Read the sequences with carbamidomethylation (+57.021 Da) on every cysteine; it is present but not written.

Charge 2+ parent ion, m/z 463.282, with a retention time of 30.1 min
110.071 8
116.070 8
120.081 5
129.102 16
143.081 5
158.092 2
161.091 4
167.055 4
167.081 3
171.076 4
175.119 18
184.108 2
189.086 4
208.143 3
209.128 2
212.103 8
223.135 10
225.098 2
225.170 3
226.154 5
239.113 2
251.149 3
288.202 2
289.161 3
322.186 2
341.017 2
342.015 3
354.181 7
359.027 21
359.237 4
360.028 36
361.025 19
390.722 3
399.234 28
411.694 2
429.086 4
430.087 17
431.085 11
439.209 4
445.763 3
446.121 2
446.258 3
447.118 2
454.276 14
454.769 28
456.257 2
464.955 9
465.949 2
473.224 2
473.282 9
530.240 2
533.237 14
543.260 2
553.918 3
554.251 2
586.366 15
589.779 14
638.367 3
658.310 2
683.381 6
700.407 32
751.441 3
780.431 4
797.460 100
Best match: KPNLNAIR (confidence 99%)
Calculated mass: 924.5505 Da
Backbone bonds with an ion: 7 of 7
Taxon: Homo sapiens
Order not shown by the fragments: none
Interpreted peaks:
110.071 8 n/a
116.070 8 n/a
120.081 5 n/a
129.102 16 n/a
143.081 5 n/a
158.092 2 y1-NH3
161.091 4 n/a
167.055 4 n/a
167.081 3 n/a
171.076 4 n/a
175.119 18 y1
184.108 2 internal PN-CO
189.086 4 n/a
208.143 3 b2-H2O
209.128 2 b2-NH3
212.103 8 internal PN
223.135 10 n/a
225.098 2 n/a
225.170 3 n/a
226.154 5 b2
239.113 2 n/a
251.149 3 n/a
288.202 2 y2
289.161 3 n/a
322.186 2 b3-H2O
341.017 2 n/a
342.015 3 n/a
354.181 7 n/a
359.027 21 n/a
359.237 4 y3
360.028 36 n/a
361.025 19 n/a
390.722 3 y7-NH3(2+)
399.234 28 y7(2+)
411.694 2 n/a
429.086 4 n/a
430.087 17 n/a
431.085 11 n/a
439.209 4 n/a
445.763 3 n/a
446.121 2 n/a
446.258 3 n/a
447.118 2 n/a
454.276 14 precursor-H2O(2+)
454.769 28 precursor-NH3(2+)
456.257 2 y4-NH3
464.955 9 n/a
465.949 2 n/a
473.224 2 n/a
473.282 9 y4
530.240 2 n/a
533.237 14 n/a
543.260 2 n/a
553.918 3 n/a
554.251 2 n/a
586.366 15 y5
589.779 14 n/a
638.367 3 n/a
658.310 2 n/a
683.381 6 y6-NH3
700.407 32 y6
751.441 3 b7
780.431 4 y7-NH3
797.460 100 y7

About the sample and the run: The sample derives from Homo sapiens. The fragments were produced by HCD.